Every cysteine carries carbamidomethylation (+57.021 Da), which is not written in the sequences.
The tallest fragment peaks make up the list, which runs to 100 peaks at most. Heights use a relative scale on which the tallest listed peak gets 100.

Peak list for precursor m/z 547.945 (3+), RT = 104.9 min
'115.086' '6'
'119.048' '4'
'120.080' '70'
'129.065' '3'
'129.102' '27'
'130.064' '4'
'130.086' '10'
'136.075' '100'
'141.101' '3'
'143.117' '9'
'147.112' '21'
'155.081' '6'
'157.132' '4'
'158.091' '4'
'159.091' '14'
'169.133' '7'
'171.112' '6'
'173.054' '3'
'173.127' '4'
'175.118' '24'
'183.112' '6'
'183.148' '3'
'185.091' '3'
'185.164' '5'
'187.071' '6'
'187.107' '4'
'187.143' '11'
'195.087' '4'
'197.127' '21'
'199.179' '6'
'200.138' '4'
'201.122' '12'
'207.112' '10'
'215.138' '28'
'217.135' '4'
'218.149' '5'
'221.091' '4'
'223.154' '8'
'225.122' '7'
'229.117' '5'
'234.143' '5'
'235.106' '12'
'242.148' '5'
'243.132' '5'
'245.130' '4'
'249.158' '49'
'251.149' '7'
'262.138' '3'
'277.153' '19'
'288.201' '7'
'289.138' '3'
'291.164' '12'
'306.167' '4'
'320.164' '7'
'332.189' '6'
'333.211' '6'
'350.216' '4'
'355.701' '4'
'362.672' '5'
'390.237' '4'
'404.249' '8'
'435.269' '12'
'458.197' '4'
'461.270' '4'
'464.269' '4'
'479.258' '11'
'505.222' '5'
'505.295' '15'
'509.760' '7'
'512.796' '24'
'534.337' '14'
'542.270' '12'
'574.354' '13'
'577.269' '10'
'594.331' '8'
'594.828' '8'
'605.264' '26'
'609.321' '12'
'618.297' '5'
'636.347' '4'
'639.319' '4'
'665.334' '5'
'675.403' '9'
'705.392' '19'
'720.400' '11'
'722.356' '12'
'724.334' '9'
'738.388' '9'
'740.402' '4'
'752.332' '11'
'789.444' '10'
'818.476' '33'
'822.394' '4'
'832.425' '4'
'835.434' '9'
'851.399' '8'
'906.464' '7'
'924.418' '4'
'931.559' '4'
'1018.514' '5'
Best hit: DREGFFTNGLTLGSK - almost certain, 99%
Theoretical neutral mass: 1640.8158 Da; Explained intensity: 25%; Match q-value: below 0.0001; Protein match: Profilin (pfn2, A0A671Z4F9); Position in protein: 54-68; Protein's organism: Sparus aurata; Order taken from the database: D1-G4, G9-L10
Fragment assignments: F immonium 120.080, y1-H2O+ 129.102, y1-NH3+ 130.086, y1+ 147.112, b4-NH3++ 221.091, y2+ 234.143, y3+ 291.164, y4+ 404.249, b4+ 458.197, y5+ 505.295, precursor-NH3+++ 542.270, a5+ 577.269, b5+ 605.264, y7+ 675.403, a6+ 724.334, b6+ 752.332, y8+ 789.444

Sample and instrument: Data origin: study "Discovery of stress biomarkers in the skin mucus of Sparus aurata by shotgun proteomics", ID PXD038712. Organism: Sparus aurata. The sample: material: skin mucus; treatment: hypoxia. Peptides were produced with trypsin as the protease. Which instrument? Q Exactive.